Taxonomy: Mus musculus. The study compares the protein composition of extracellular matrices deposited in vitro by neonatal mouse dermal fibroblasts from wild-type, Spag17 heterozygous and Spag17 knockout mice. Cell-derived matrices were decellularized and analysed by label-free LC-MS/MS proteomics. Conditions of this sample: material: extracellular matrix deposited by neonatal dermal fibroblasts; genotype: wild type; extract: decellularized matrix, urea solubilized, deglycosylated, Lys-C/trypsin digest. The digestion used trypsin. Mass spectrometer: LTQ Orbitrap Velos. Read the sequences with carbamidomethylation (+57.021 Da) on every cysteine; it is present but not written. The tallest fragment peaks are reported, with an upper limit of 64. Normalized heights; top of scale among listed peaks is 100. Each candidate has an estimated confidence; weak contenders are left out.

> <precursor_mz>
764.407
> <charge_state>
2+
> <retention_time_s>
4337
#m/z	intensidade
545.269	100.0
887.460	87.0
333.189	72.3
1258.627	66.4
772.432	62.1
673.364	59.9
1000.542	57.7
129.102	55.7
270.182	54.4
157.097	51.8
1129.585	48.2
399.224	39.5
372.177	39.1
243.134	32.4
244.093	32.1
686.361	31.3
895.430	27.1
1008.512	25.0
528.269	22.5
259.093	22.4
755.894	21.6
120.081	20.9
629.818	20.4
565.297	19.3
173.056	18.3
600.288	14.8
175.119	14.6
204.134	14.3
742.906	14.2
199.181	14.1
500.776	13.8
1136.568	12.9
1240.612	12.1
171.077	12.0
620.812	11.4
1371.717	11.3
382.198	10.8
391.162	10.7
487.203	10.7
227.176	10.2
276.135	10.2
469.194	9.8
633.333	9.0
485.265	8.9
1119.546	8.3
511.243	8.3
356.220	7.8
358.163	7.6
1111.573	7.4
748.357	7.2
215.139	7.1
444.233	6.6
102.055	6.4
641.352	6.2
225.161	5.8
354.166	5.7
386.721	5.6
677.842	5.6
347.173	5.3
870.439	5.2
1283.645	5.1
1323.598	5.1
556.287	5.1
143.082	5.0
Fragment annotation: 102.055 E immonium, 129.102 a1, 157.097 b1, 173.056 DG internal, 175.119 y1, 215.139 IE-CO internal, 243.134 IE internal, 259.093 EE internal, 270.182 b2, 333.189 y3, 354.166 IEE-H2O internal, 358.163 ELD internal, 372.177 IEE internal, 386.721 y7^2, 399.224 b3, 444.233 y8^2, 487.203 EELD internal, 500.776 y9^2, 528.269 b4, 545.269 y5, 556.287 y10-H2O^2, 565.297 y10^2, 620.812 y11-H2O^2, 629.818 y11^2, 641.352 b5, 673.364 y6, 677.842 y12-NH3^2, 686.361 y12^2, 755.894 precursor-NH3^2, 772.432 y7, 870.439 y8-NH3, 887.460 y8, 1000.542 y9, 1111.573 y10-H2O, 1129.585 y10, 1240.612 y11-H2O, 1258.627 y11, 1371.717 y12
First choice: [+43.0058]-IIEELDVKPDGTR [high, 85%]
Formula: C65H110N18O24 | Theoretical neutral mass: 1526.7940 Da | Backbone bonds with an ion: 10 of 12 | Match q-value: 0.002 | Source protein: Collagen alpha-3(VI) chain (Col6a3, E9PWQ3) | Location: 861-873 | Observed mass: 1526.799 Da | Order taken from the database: P9-D10, G11-T12